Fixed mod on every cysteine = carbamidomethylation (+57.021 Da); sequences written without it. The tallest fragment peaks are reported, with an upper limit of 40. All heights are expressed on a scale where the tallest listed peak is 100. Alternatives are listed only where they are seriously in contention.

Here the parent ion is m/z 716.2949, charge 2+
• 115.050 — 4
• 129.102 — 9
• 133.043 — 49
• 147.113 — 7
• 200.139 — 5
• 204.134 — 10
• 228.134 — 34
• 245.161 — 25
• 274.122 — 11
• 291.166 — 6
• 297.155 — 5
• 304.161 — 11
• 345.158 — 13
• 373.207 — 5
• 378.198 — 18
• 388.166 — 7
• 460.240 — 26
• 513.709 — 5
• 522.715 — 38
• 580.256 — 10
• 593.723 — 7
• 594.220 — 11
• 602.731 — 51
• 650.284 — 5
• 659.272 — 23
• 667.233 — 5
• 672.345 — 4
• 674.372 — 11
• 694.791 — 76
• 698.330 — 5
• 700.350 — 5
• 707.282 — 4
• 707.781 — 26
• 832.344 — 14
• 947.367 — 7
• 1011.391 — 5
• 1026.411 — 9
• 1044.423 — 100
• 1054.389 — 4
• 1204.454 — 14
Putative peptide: [Carbamyl]-ALCPDHDSDSSGK - high
PTMs: carbamylation on the N-terminus | Precursor error: +1.4 ppm | Intensity explained: 71% | Bond coverage: 10 of 12 | Species: Homo sapiens | Measured neutral mass: 1430.575 Da
Annotation: 115.050 (b1+) | 129.102 (y1-H2O+) | 133.043 (immonium C(cam)) | 147.113 (y1+) | 200.139 (a2+) | 204.134 (y2+) | 228.134 (b2+) | 274.122 (int(LC)) | 291.166 (y3+) | 378.198 (y4+) | 388.166 (b3+) | 513.709 (y10-H2O++) | 522.715 (y10++) | 580.256 (y6+) | 593.723 (y11-H2O++) | 594.220 (y11-NH3++) | 602.731 (y11++) | 659.272 (y12++) | 667.233 (int(PDHDSD)) | 707.282 (precursor-H2O++) | 707.781 (precursor-NH3++) | 832.344 (y8+) | 947.367 (y9+) | 1026.411 (y10-H2O+) | 1044.423 (y10+) | 1054.389 (b9+) | 1204.454 (y11+)

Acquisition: The sample was obtained from Homo sapiens. The sample: strain: U2OS; treatment: hydroxyurea; time: 24 h; extract: His10-SUMO-2 conjugate purification (denaturing). Cleaved with trypsin. Fragmented using HCD.